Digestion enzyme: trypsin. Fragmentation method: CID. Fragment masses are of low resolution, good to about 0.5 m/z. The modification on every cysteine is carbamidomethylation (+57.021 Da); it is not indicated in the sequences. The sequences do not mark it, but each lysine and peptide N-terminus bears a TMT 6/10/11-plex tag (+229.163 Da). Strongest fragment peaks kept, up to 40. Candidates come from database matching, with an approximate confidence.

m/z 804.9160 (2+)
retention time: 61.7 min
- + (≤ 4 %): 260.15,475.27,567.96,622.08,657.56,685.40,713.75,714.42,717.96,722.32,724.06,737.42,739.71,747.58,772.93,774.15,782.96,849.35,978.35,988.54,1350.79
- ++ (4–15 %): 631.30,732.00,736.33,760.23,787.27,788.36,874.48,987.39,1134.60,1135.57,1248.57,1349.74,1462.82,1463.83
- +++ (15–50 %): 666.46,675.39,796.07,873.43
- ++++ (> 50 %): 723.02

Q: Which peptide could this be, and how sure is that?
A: CQLEINFNTLQ
Confidence: confident

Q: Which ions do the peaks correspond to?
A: y2 260.15, y4 475.27, y5 622.08, b3 631.30, y6 736.33, y6+i 737.42, b4 760.23, parent-18^2 796.07, y7 849.35, b5 873.43, b5+i 874.48, y8 978.35, b6 987.39, b6+i 988.54, b7 1134.60, b7+i 1135.57, b8 1248.57, b9 1349.74, b9+i 1350.79, b10 1462.82, b10+i 1463.83

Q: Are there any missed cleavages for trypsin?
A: Missed cleavages: none.

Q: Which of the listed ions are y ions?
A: y2, y4, y5, y6, y7 and y8.

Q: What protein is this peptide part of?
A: Alpha-actinin-1 (ACTN1, P12814), residues 332 to 342; number of other genes with the same peptide: 3.

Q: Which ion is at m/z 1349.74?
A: Ion b9 is the peak at m/z 1349.74: the first 9 residues (CQLEINFNT), charge 1+.